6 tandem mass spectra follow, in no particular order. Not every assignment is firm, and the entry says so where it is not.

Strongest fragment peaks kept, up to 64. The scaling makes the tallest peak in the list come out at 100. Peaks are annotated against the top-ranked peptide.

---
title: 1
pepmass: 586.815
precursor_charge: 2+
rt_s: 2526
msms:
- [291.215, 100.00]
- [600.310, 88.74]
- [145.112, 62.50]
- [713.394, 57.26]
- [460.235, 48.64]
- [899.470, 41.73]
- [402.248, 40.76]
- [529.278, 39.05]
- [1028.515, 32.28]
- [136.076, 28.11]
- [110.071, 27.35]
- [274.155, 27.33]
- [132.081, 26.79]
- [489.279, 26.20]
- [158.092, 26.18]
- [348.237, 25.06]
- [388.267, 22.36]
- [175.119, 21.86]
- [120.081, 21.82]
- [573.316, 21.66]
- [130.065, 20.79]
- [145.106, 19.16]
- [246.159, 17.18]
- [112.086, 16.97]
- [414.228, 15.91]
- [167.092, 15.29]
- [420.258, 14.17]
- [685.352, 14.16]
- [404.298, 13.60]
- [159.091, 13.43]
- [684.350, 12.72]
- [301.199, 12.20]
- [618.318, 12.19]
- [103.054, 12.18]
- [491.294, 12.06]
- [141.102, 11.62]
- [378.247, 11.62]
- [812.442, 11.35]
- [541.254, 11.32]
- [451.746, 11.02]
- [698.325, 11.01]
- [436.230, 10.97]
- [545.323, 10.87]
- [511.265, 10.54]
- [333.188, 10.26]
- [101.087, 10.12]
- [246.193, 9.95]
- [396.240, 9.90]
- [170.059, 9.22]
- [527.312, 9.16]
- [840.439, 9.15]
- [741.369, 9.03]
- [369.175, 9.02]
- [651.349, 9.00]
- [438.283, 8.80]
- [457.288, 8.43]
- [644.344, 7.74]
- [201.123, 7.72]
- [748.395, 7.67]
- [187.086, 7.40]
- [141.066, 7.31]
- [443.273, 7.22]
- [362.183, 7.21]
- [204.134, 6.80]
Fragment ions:
* 175.119 = y1 +R
* 333.188 = y3 +TG
* 489.279 = y5 +GV
* 600.310 = y6 +E(-h2o)
* 713.394 = y7 +I
* 899.470 = y8 +W
* 274.155 = b1 +(itraq4)-E
* 460.235 = b2 +W
* 573.316 = b3 +I
* 684.350 = b4 +E(-h2o)
* 741.369 = b5 +G
* 840.439 = b6 +V
* 158.092 = y1-NH3
* 246.159 = a1
* 545.323 = a3
* 812.442 = a6
* 369.175 = E(-h2o)GVT internal
* 112.086 = imm(R-NH3)
* 159.091 = imm(W)
Rank 1: (itraq4)-EWIE(-h2o)GVTGR
Certainty: 90%
Bonds covered: 7 of 8; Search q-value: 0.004; Protein's organism: Homo sapiens; Precursor neutral mass: 1171.615 Da

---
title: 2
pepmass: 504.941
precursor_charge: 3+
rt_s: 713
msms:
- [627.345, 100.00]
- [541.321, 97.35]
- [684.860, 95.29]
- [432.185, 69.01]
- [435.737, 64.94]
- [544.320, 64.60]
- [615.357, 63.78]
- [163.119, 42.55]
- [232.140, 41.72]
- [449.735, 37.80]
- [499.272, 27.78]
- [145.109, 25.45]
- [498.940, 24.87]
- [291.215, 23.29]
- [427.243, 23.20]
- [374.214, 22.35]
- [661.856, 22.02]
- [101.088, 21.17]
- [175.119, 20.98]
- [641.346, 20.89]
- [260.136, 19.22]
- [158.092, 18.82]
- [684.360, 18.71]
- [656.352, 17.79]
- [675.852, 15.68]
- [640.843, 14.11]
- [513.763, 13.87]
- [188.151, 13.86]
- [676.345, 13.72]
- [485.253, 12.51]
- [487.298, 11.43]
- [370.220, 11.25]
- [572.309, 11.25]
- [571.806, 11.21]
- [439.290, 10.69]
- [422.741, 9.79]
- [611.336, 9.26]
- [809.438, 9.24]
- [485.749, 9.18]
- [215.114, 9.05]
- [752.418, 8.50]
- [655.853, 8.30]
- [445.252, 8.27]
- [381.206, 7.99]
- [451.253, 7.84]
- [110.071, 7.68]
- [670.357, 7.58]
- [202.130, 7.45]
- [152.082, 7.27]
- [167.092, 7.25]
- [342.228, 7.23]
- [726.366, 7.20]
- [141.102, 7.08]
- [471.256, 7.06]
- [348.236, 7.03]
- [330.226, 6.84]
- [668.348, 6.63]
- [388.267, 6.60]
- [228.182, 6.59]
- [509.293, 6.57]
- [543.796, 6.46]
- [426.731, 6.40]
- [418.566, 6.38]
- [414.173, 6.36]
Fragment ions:
* 175.119 = y1 +R
* 374.214 = y4 +AGA
* 487.298 = y5 +L
* 544.320 = y6 +G
* 615.357 = y7 +A
* 752.418 = y8 +H
* 809.438 = y9 +G
* 541.321 = y10 2+ +K(itraq4)
* 627.345 = y12 2+ +GD
* 418.566 = y12 3+
* 260.136 = b1 +(itraq4)-N(deam)
* 432.185 = b3 +GD
* 381.206 = b5 2+ +K(itraq4)G
* 449.735 = b6 2+ +H
* 485.253 = b7 2+ +A
* 513.763 = b8 2+ +G
* 158.092 = y1-NH3
* 414.173 = b3-H2O
* 232.140 = a1
* 498.940 = parent-H2O 3+
* 499.272 = parent-NH3 3+
* 330.226 = K(itraq4)G internal
* 445.252 = GDK(itraq4) internal
* 110.071 = imm(H)
* 145.109 = cleaved tag
Rank 1: (itraq4)-N(deam)GDK(itraq4)GHAGLAGAR
Certainty: 98%
Bonds covered: 9 of 12; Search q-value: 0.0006; Protein's organism: Homo sapiens; Precursor neutral mass: 1511.801 Da

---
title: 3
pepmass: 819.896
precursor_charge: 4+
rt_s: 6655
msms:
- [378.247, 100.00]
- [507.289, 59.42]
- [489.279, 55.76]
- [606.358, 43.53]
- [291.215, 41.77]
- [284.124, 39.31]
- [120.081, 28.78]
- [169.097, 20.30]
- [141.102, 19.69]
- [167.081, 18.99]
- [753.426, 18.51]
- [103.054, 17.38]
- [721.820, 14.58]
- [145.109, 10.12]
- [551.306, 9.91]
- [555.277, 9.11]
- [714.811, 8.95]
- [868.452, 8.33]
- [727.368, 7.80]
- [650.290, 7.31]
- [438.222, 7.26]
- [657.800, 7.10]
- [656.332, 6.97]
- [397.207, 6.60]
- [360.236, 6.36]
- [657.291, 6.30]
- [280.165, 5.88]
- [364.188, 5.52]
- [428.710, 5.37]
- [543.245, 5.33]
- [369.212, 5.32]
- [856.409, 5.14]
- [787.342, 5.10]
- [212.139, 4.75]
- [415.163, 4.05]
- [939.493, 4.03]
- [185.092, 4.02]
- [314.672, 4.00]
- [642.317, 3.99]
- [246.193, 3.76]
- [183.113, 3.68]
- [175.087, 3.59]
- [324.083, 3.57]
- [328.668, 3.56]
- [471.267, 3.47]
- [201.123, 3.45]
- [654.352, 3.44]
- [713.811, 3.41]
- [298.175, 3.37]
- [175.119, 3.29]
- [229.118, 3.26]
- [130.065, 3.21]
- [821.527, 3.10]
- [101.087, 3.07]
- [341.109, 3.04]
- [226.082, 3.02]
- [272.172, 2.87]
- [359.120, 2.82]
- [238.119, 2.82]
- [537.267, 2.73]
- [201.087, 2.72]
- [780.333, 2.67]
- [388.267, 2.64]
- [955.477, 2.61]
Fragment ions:
* 291.215 = y1 +K(itraq4)
* 378.247 = y2 +S
* 507.289 = y3 +E
* 606.358 = y4 +V
* 753.426 = y5 +F
* 868.452 = y6 +D
* 939.493 = y7 +A
* 654.352 = y11 2+
* 543.245 = b3 +(itraq4)-SHC(pam)
* 656.332 = b4 +I
* 328.668 = b4 2+
* 727.368 = b5 +A
* 364.188 = b5 2+
* 856.409 = b6 +E
* 428.710 = b6 2+
* 955.477 = b7 +V
* 721.820 = b11 2+
* 787.342 = b12 2+ +M
* 360.236 = y2-H2O
* 489.279 = y3-H2O
* 141.102 = PA-CO internal
* 167.081 = PS-H2O internal
* 169.097 = PA internal
* 183.113 = SL-H2O internal
* 185.092 = PS internal
* 201.087 = AE internal
* 201.123 = SL internal
* 229.118 = EV internal
* 280.165 = LPS-H2O internal
* 284.124 = PAD internal
* 298.175 = LPS internal
* 341.109 = END-H2O internal
* 359.120 = END internal
* 369.212 = PSLA internal
* 397.207 = PADL internal
* 415.163 = MPAD internal
* 555.277 = PSLAAD internal
* 120.081 = imm(F)
* 145.109 = cleaved tag
Rank 1: (itraq4)-SHC(pam)IAEVENDEMPADLPSLAADFVESK(itraq4)
Certainty: 70%
Precursor neutral mass: 3275.555 Da

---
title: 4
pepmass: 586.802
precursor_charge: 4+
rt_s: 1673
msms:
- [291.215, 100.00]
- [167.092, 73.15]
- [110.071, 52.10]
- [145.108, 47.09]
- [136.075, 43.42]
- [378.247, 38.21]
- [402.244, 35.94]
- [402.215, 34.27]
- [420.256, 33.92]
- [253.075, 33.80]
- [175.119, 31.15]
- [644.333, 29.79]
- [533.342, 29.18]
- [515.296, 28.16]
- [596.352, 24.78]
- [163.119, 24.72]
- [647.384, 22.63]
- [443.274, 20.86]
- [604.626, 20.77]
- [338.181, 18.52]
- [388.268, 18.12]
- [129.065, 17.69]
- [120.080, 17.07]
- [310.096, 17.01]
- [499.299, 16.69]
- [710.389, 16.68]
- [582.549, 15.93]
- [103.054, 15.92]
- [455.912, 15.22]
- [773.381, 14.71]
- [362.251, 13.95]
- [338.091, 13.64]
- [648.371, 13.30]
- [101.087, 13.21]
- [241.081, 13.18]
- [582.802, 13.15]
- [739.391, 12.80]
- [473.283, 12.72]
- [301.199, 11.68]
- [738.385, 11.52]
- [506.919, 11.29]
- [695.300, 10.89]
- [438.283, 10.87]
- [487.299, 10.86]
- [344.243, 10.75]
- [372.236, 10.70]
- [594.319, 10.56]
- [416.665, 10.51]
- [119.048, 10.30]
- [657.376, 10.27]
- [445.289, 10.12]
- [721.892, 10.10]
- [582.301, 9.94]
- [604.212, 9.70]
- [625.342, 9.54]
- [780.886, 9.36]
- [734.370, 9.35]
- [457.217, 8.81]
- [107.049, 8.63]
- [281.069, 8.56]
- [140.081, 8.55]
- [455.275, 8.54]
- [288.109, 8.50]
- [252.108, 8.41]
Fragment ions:
* 291.215 = y1 +K(itraq4)
* 420.256 = y2 +E
* 533.342 = y3 +L
* 647.384 = y4 +N
* 657.376 = y8 2+
* 721.892 = y9 2+ +E
* 402.215 = b2 +(itraq4)-EQ
* 515.296 = b3 +L
* 644.333 = b4 +E
* 773.381 = b5 +E
* 780.886 = b10 2+
* 604.626 = b12 3+ +HN
* 402.244 = y2-H2O
* 648.371 = y8-H2O 2+
* 487.299 = a3
* 582.301 = parent-H2O 4+
* 582.549 = parent-NH3 4+
* 110.071 = imm(H)
* 145.108 = cleaved tag
* 582.802 = parent-NH3 4+ isotope
Rank 1: (itraq4)-EQLEEEEE(cam)AK(itraq4)HNLEK(itraq4)
Certainty: 40%
Close rivals: (itraq4)-EQLEEEEEAK(itraq4)H(cam)NLEK(itraq4) 30%
Precursor neutral mass: 2343.179 Da

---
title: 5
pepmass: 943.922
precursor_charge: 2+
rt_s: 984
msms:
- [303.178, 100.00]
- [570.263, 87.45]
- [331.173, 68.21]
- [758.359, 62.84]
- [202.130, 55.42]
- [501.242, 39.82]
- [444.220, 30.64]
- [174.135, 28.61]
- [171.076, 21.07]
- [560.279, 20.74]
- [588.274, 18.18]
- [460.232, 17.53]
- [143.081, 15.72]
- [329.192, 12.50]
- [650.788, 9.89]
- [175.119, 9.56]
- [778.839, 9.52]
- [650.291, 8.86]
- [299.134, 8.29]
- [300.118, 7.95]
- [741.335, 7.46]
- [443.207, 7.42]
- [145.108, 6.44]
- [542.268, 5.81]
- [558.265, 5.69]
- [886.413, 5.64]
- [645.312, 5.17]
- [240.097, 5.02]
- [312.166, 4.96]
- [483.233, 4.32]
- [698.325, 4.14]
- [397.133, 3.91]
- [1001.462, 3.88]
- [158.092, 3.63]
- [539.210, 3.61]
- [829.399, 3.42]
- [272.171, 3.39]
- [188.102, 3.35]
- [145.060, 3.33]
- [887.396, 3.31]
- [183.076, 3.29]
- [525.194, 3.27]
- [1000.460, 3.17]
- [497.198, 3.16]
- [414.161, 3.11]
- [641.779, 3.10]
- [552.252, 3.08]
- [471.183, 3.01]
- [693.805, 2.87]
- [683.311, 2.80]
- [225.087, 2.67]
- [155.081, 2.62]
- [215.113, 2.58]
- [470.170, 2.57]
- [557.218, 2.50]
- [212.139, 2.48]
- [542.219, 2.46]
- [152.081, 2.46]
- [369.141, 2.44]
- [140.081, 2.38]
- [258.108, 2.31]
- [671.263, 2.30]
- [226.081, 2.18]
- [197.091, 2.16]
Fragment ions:
* 175.119 = y1 +R
* 272.171 = y2 +P
* 329.192 = y3 +G
* 460.232 = y4 +M
* 645.312 = y6 +GQ
* 758.359 = y7 +P(ox)
* 829.399 = y8 +A
* 886.413 = y9 +G
* 1000.460 = y10 +N
* 650.291 = y13 2+ +P(ox)GE
* 693.805 = y14 2+ +S
* 778.839 = y16 2+ +P(ox)G
* 202.130 = b1 +(itraq4)-G
* 331.173 = b2 +E
* 444.220 = b3 +P(ox)
* 501.242 = b4 +G
* 588.274 = b5 +S
* 158.092 = y1-NH3
* 312.166 = y3-NH3
* 443.207 = y4-NH3
* 741.335 = y7-NH3
* 641.779 = y13-NH3 2+
* 483.233 = b4-H2O
* 570.263 = b5-H2O
* 683.311 = b6-H2O
* 174.135 = a1
* 303.178 = a2
* 560.279 = a5
* 143.081 = P(ox)G-CO internal
* 145.060 = GS internal
* 155.081 = GP internal
* 171.076 = P(ox)G internal
* 240.097 = P(ox)GS-H2O internal
* 258.108 = P(ox)GS internal
* 299.134 = P(ox)GQ internal
* 300.118 = EP(ox)G internal
* 414.161 = P(ox)GEN internal
* 471.183 = P(ox)GENG internal
* 542.219 = P(ox)GENGA internal
* 557.218 = P(ox)GSP(ox)GE internal
* 145.108 = cleaved tag
* 650.788 = y13 2+ isotope
* 1001.462 = y10 isotope
Rank 1: (itraq4)-GEP(ox)GSP(ox)GENGAP(ox)GQMGPR
Certainty: 75%
Precursor neutral mass: 1885.829 Da

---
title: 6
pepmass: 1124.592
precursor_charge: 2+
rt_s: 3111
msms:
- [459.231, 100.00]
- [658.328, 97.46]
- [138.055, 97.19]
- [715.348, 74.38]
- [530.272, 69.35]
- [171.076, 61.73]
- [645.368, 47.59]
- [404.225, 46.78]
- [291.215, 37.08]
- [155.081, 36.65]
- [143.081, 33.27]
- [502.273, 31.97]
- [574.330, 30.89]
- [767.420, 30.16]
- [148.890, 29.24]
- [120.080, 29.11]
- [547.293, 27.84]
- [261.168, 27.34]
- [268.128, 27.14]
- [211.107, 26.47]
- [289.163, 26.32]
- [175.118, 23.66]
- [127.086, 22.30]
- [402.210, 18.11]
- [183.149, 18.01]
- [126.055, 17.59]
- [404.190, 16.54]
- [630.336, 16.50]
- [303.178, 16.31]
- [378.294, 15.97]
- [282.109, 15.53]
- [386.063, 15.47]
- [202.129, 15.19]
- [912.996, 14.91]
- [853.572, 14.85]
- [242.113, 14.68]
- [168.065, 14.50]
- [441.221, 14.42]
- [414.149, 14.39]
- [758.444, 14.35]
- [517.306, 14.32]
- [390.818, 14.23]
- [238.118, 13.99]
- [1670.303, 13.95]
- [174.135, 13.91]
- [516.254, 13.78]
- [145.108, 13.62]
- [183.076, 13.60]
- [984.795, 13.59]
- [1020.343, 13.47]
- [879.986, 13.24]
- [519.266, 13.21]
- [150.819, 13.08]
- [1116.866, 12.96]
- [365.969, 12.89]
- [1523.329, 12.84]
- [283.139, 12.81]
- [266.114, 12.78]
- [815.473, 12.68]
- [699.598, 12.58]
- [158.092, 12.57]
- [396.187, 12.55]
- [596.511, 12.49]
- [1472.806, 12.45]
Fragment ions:
* 175.118 = y1 +R
* 303.178 = y3 +GA
* 404.225 = y4 +T
* 517.306 = y5 +I
* 574.330 = y6 +G
* 645.368 = y7 +A
* 758.444 = y8 +I
* 815.473 = y9 +G
* 767.420 = y17 2+
* 202.129 = b1 +(itraq4)-G
* 289.163 = b2 +S
* 402.210 = b3 +P(ox)
* 459.231 = b4 +G
* 530.272 = b5 +A
* 658.328 = b6 +Q
* 715.348 = b7 +G
* 158.092 = y1-NH3
* 441.221 = b4-H2O
* 174.135 = a1
* 261.168 = a2
* 502.273 = a5
* 630.336 = a6
* 127.086 = GP-CO internal
* 143.081 = P(ox)G-CO internal
* 155.081 = GP internal
* 171.076 = P(ox)G internal
* 211.107 = PP(ox) internal
* 242.113 = P(ox)GA internal
* 268.128 = GPP(ox) internal
* 283.139 = QGP internal
* 396.187 = QGPP(ox) internal
* 145.108 = cleaved tag
Rank 1: (itraq4)-GSP(ox)GAQGPP(ox)GAP(ox)GPLGIAGITGAR
Certainty: 55%
Close rivals: (itraq4)-GSP(ox)GAQGPPGAP(ox)GP(ox)LGIAGITGAR 5%
Precursor neutral mass: 2247.169 Da

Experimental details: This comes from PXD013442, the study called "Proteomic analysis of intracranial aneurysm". The sample was obtained from Homo sapiens. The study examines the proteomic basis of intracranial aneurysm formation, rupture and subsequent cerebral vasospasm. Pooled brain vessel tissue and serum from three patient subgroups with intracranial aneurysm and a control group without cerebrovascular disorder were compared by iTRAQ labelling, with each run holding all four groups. Sample conditions: material: brain vessel tissue; groups in itraq mix: control and three intracranial aneurysm subgroups (pooled). For digestion, trypsin was used. Acquisition details: instrument LTQ Orbitrap, fragmentation HCD.